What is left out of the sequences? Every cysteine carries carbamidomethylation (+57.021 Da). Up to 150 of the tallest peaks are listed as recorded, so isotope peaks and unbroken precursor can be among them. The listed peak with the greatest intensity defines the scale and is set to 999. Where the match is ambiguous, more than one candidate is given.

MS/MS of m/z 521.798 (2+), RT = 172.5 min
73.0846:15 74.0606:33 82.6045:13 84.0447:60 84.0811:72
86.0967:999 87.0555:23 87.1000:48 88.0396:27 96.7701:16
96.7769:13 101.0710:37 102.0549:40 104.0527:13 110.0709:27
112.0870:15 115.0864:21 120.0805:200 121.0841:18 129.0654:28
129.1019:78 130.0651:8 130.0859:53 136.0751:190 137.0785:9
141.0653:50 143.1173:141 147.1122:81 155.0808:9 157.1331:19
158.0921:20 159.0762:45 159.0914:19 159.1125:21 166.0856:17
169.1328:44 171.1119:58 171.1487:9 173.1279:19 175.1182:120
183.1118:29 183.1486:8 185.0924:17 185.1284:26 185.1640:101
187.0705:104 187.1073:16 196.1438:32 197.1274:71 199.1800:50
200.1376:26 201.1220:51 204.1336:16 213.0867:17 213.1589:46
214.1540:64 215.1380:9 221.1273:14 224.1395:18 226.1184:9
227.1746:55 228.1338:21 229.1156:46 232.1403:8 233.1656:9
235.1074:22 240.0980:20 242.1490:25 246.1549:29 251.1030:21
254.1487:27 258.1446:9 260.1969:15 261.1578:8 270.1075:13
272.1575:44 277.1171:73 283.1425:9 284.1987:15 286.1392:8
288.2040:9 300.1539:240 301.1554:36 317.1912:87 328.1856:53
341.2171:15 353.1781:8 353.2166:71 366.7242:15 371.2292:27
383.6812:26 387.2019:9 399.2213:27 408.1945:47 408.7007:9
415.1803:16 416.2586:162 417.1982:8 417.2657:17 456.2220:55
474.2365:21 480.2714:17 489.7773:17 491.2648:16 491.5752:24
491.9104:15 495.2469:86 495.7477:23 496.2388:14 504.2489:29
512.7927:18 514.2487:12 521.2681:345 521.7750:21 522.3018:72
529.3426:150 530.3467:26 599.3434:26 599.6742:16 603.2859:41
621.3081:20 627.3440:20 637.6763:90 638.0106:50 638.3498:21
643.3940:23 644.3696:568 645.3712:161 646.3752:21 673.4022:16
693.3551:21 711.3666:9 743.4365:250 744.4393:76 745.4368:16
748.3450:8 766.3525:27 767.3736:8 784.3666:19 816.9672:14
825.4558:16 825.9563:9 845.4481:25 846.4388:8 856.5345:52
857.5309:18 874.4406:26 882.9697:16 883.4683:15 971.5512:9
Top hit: ADLVN(deam)LVAAR (99%)
Calculated mass: 1041.5819 Da
Intensity explained: 52%
Backbone bonds with an ion: 9 of 9
Neutral mass: 1041.581 Da
Fragment assignments: 86.0967 is immonium L/I; 87.1000 is immonium L/I 13C; 88.0396 is immonium D; 112.0870 is immonium R-NH3; 143.1173 is VA-CO internal; 158.0921 is y1-NH3; 159.0762 is a2; 171.1119 is VA internal; 175.1182 is y1; 185.1640 is LV-CO internal; 187.0705 is b2; 201.1220 is DL-CO internal; 213.1589 is LV internal; 229.1156 is DL internal; 242.1490 is VAA internal; 246.1549 is y2; 272.1575 is a3; 300.1539 is b3; 301.1554 is b3 13C; 317.1912 is y3; 328.1856 is DLV internal; 371.2292 is a4; 399.2213 is b4; 416.2586 is y4; 417.2657 is y4 13C; 496.2388 is b5-H2O; 512.7927 is precursor-H2O++; 514.2487 is b5; 529.3426 is y5; 530.3467 is y5 13C; 644.3696 is y6; 645.3712 is y6 13C; 646.3752 is y6 13C2; 743.4365 is y7; 744.4393 is y7 13C; 745.4368 is y7 13C2; 971.5512 is y9

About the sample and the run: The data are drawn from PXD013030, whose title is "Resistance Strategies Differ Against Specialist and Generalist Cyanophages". Digestion: trypsin. Instrument: Q Exactive, HCD.